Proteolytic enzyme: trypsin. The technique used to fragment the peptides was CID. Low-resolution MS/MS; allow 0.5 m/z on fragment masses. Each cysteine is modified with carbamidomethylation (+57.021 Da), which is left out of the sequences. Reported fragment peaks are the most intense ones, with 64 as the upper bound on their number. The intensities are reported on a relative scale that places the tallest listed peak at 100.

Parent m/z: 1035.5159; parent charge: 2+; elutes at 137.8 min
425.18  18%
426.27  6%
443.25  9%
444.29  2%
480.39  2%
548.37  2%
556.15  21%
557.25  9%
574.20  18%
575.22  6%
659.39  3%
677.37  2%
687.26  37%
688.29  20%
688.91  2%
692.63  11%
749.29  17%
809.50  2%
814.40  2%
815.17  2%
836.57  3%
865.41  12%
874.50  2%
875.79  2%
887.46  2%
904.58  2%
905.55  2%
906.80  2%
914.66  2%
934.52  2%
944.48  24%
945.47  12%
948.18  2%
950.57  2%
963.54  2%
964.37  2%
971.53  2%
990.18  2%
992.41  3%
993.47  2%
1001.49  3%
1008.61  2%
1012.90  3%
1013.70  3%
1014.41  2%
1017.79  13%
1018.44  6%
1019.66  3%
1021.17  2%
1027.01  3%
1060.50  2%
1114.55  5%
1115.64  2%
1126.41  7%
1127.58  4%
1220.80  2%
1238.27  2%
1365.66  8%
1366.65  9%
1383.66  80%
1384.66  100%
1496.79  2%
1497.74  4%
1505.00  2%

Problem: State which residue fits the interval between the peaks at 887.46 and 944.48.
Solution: A difference of 57.02 is observed; it matches glycine (G), residue mass 57.02.

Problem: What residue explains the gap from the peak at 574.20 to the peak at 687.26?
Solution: The observed gap, 113.06, agrees with the residue mass of leucine or isoleucine (L/I), 113.08.

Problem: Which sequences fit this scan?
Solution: (pyro)-QMVTMIPGDGIGPEISQSVK (0.99)

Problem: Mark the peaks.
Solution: 887.46 (y8+), 944.48 (y9+), 1114.55 (y11+), 1383.66 (y14+), 692.63 (y14++), 749.29 (y15++), 865.41 (y17++), 574.20 (b5+), 687.26 (b6+), 1126.41 (b11+), 1365.66 (y14-H2O+), 1366.65 (y14-NH3+), 905.55 (y18-H2O++), 425.18 (b4-H2O+), 556.15 (b5-H2O+), 659.39 (a6+), 443.25 (y4-H2O+ or b4+), 575.22 (b5+ isotope), 688.29 (b6+ isotope), 945.47 (y9+ isotope), 1115.64 (y11+ isotope), 1127.58 (b11+ isotope)

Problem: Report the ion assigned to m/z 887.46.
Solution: m/z 887.46 is assigned as y8+, that is, the last 8 residues (PEISQSVK), charge 1+.

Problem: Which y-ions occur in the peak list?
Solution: y8, y9, y11, y14, y15 and y17.